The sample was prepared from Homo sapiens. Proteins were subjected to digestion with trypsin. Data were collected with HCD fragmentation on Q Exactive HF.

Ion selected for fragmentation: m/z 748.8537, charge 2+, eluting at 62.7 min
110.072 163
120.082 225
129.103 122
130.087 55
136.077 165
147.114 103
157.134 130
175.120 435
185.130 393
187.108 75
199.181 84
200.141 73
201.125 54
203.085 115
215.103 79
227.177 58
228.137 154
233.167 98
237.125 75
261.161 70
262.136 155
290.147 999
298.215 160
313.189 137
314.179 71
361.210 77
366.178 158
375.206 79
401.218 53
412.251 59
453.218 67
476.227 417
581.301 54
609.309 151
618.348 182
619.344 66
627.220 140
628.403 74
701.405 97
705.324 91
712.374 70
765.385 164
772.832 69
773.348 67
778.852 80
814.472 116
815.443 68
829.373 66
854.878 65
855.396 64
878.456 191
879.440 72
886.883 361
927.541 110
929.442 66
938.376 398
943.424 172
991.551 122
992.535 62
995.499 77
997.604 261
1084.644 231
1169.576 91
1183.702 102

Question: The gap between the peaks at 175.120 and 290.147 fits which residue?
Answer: The gap comes to 115.027. The residue that fits is aspartate (D), residue mass 115.027.

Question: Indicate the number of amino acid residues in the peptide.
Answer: Residue count: 12.

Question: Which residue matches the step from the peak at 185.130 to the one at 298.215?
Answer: The residue mass of leucine or isoleucine (L/I) is 113.084, which matches the gap of 113.085.

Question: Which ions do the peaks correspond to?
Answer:
ion	m/z
F immonium	120.082
a_2	157.134
y_1	175.120
b_2	185.130
y_2	290.147
b_3	298.215
int. LFN	375.206
y_3	476.227
y_4	627.220
y_7	938.376

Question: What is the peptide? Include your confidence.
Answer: LALFNPDVC(triox)WDR
ID confidence: very likely

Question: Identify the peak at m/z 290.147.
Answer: m/z 290.147 represents y_2, namely the last 2 residues (DR), charge 1+.

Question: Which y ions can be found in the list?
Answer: y1, y2, y3, y4 and y7.

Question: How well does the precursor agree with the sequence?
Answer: The error is +10.9 ppm relative to the theoretical m/z of 748.8456.